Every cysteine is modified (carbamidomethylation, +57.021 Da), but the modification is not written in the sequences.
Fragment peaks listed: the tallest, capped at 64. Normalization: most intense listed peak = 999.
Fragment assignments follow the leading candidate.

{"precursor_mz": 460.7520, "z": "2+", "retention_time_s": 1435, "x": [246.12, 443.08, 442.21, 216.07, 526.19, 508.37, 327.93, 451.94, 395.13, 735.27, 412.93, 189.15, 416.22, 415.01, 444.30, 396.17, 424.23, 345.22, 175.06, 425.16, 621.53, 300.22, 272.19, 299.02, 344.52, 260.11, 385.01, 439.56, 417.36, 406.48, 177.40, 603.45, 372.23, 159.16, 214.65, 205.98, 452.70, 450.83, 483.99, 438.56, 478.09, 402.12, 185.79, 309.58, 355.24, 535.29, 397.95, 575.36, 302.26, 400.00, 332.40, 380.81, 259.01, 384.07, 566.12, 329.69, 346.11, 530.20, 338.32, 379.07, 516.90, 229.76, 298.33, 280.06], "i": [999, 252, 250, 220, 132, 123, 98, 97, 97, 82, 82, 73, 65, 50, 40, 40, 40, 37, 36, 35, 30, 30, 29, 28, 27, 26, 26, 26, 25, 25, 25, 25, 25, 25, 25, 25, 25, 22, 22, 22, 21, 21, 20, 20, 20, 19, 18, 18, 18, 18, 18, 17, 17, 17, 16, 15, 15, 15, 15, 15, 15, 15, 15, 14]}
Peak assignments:
175.06  y1 +R
395.13  y3 +GY
508.37  y4 +L
735.27  y6 +NL
300.22  b3 +GQN
412.93  b4 +L
526.19  b5 +L
272.19  a3
451.94  prec-18(2+)
Match: GQNLLGYR
Certainty: high, 95%
Modified residues: none | Theoretical neutral mass: 919.4876 Da | Intensity explained: 19% | Precursor neutral mass: 919.489 Da | Stretches of unproven order: G1-Q2, G6-Y7

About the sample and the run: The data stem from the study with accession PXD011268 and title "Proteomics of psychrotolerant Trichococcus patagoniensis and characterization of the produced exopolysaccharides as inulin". In terms of species, the sample is from Trichococcus patagoniensis. Recorded for this sample: strain: DSM 18806T; material: cells; treatment: growth at 0 °C; extract: French press lysate, in-gel tryptic digest; fraction: gel slice a. The protease used was trypsin. The spectra come from LTQ Orbitrap, and fragmentation was by CID. Fragments were measured at unit resolution, so match them within 0.5 m/z.